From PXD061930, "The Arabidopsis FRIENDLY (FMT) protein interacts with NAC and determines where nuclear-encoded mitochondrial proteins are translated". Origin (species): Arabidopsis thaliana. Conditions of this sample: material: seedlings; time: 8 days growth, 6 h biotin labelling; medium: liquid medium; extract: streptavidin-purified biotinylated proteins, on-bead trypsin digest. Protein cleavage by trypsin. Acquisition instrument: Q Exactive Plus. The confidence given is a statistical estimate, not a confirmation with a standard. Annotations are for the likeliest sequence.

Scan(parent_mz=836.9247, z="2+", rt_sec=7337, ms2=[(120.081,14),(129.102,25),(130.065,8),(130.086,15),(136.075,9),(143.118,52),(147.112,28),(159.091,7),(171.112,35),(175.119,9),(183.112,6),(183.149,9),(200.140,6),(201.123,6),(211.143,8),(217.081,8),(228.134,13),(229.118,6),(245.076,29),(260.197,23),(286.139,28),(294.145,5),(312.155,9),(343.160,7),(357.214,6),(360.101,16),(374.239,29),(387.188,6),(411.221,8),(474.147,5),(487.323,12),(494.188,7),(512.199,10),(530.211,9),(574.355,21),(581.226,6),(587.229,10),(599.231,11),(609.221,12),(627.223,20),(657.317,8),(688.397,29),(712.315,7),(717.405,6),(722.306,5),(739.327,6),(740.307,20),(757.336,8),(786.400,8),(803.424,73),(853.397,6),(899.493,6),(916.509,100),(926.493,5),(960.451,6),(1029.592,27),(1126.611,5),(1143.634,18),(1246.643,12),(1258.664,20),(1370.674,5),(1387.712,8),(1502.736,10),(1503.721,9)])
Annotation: 147.112 y1+, 260.197 y2+, 374.239 y3+, 487.323 y4+, 574.355 y5+, 688.397 y6+, 803.424 y7+, 916.509 y8+, 1029.592 y9+, 1143.634 y10+, 1258.664 y11+, 1387.712 y12+, 1502.736 y13+, 171.112 b2+, 286.139 b3+, 530.211 b5+, 757.336 b7+, 129.102 y1-H2O+, 130.086 y1-NH3+, 357.214 y3-NH3+, 786.400 y7-NH3+, 1126.611 y10-NH3+, 1370.674 y12-NH3+, 512.199 b5-H2O+, 627.223 b6-NH3+, 739.327 b7-H2O+, 740.307 b7-NH3+, 853.397 b8-NH3+, 143.118 a2+, 183.112 int SL-H2O, 200.140 int NL-CO, 201.123 int SL, 217.081 int DE-CO, 228.134 int NL, 229.118 int LD, 245.076 int DE, 343.160 int DNL, 360.101 int DED, 474.147 int DEDN
Suggested sequence: GLDEDNLLDNSLNLK (confidence 0.99)
Monoisotopic mass: 1671.8315 Da
Share of listed intensity explained: 79%
Bonds covered: 13 of 14
Taxon: Arabidopsis thaliana
Order taken from the database: G1-L2